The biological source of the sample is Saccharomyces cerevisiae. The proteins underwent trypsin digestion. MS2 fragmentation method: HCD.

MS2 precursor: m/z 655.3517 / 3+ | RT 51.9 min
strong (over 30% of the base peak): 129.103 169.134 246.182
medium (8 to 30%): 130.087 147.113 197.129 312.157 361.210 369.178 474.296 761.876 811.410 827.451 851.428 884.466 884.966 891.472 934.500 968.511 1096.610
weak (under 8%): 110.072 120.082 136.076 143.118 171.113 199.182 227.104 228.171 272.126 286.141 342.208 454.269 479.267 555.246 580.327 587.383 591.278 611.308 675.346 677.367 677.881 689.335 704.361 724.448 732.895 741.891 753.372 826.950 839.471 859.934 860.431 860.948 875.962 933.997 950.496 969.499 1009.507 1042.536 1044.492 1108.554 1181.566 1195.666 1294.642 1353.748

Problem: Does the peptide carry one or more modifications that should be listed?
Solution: No.

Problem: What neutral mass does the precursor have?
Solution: In daltons, 1963.033, from (m/z − 1.00728) × 3.

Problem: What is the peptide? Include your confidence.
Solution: PVDGLEGTVKEDHILDVK (99%)

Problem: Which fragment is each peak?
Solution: 110.07 -> imm. H | 129.10 -> y1-H2O | 130.09 -> y1-NH3 | 143.12 -> GL-CO internal | 147.11 -> y1 | 169.13 -> a2 | 171.11 -> GL internal | 197.13 -> b2 | 228.17 -> y2-H2O | 246.18 -> y2 | 272.13 -> VDG internal | 286.14 -> DGL internal | 312.16 -> b3 | 361.21 -> y3 | 369.18 -> b4 | 474.30 -> y4 | 479.27 -> DHIL internal | 587.38 -> y5 | 611.31 -> b6 | 677.37 -> y12 2+ | 689.34 -> b13 2+ | 724.45 -> y6 | 732.90 -> y13-H2O 2+ | 741.89 -> y13 2+ | 826.95 -> y15 2+ | 827.45 -> y15 2+ 13C | 839.47 -> y7 | 851.43 -> b16-NH3 2+ | 859.93 -> b16 2+ | 860.43 -> b16 2+ 13C | 875.96 -> y16-NH3 2+ | 884.47 -> y16 2+ | 884.97 -> y16 2+ 13C | 934.00 -> y17 2+ | 934.50 -> y17 2+ 13C | 950.50 -> y8-H2O | 968.51 -> y8 | 1096.61 -> y9 | 1108.55 -> b11-NH3 | 1195.67 -> y10 | 1353.75 -> y12

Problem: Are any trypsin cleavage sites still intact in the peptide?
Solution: 1, after K10.

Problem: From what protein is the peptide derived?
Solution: Dihydrolipoyl dehydrogenase, mitochondrial (LPD1, P09624), residues 151 to 168.

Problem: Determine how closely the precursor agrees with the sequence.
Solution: The calculated m/z equals 655.3494; accordingly, the error equals +3.6 ppm.

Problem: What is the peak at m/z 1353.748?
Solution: At m/z 1353.748: y12, corresponding to the last 12 residues (GTVKEDHILDVK), charge 1+.